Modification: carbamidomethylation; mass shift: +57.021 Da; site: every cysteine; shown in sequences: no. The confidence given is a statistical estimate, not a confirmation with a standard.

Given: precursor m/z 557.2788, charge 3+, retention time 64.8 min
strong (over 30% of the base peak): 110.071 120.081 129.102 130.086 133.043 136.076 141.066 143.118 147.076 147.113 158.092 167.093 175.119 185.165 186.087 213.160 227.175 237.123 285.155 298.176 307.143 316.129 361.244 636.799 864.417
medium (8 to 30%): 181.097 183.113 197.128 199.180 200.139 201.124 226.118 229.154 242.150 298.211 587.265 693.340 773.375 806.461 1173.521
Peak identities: 147.113 is y1 | 307.143 is y2 | 864.417 is y7 | 1173.521 is y10 | 587.265 is y10++ | 636.799 is y11++ | 693.340 is y12++ | 186.087 is b2 | 285.155 is b3 | 129.102 is y1-H2O | 130.086 is y1-NH3 | 158.092 is a2 | 110.071 is H immonium | 133.043 is C(cam) immonium
Top hit: NAVIVDGHSVEELCK
Est. probability: 99%
Precursor mass error: +0.3 ppm
Explained intensity: 41%
From protein: Transketolase (TKT, Q6B855)
Measured neutral mass: 1668.815 Da
Cleavage: one end was not made by the enzyme
Stretches of unproven order: N1-A2, D6-H8, S9-L13

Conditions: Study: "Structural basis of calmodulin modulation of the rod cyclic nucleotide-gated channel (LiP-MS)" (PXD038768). organism=Bos taurus. The sample: material: rod outer segment membranes. The proteins underwent trypsin digestion. Fragmentation: HCD; instrument: Orbitrap Exploris 480.